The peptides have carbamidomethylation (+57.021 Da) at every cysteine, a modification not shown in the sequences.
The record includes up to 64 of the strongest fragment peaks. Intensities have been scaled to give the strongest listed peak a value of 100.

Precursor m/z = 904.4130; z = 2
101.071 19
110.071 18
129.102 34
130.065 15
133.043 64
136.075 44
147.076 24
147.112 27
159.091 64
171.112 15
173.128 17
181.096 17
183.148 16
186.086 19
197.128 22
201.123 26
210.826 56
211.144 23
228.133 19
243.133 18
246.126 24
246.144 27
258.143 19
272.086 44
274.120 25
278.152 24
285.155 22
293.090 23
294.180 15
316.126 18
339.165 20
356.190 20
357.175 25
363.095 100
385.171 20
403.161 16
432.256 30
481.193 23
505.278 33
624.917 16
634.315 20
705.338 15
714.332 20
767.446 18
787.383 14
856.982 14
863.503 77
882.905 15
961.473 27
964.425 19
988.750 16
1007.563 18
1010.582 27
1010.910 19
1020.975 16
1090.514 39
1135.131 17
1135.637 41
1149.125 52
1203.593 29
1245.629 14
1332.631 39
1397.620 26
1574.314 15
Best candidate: SDCIELENNVENLMK
Chance of being right: 99%
Molecular formula: C73H122N20O29S2
Monoisotopic mass: 1806.8128 Da
Precursor mass error: -0.7 ppm
Share of listed intensity explained: 26%
Bonds covered: 9 of 14
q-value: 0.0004
Protein: Myosin heavy chain, striated muscle-like isoform X1 (LOC116299520, A0A6P8IE54)
Position in protein: 1610-1624
Peak assignments: 147.112: y1 | 278.152: y2 | 505.278: y4 | 634.315: y5 | 961.473: y8 | 1090.514: y9 | 1203.593: y10 | 1332.631: y11 | 363.095: b3 | 129.102: y1-H2O | 133.043: Imm-C(cam)

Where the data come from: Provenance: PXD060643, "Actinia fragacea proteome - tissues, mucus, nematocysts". Derived from Actinia fragacea. Sample conditions: extract: SDT buffer protein extract, trypsin digest. Enzymatic digestion was performed using trypsin. Data were collected on Q Exactive HF.